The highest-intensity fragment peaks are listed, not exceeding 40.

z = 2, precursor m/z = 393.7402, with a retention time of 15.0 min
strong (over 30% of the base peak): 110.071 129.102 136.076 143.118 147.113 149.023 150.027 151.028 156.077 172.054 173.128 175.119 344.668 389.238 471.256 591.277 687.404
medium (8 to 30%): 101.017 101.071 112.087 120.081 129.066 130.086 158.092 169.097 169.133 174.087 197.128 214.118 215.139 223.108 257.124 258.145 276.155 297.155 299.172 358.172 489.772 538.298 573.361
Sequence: VNAILEK
Confidence in the match: 0.99
Monoisotopic mass: 785.4647 Da; Precursor mass error: +1.5 ppm; Cleavages seen: 5 of 6; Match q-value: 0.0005
Ions assigned: y1-H2O+ at 129.102, y1+ at 147.113, y3+ at 389.238, y6+ at 687.404, b2+ at 214.118, y2-H2O+ at 258.145, y2+ at 276.155, y1-NH3+ at 130.086, y5+ at 573.361

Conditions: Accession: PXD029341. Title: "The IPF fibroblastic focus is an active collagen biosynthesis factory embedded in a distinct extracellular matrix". Organism(s): Homo sapiens. Sample details: material: lung tissue, laser capture microdissected; clinical group: non-fibrotic control. Peptides were produced with trypsin as the protease. Acquisition details: instrument Q Exactive HF, fragmentation HCD.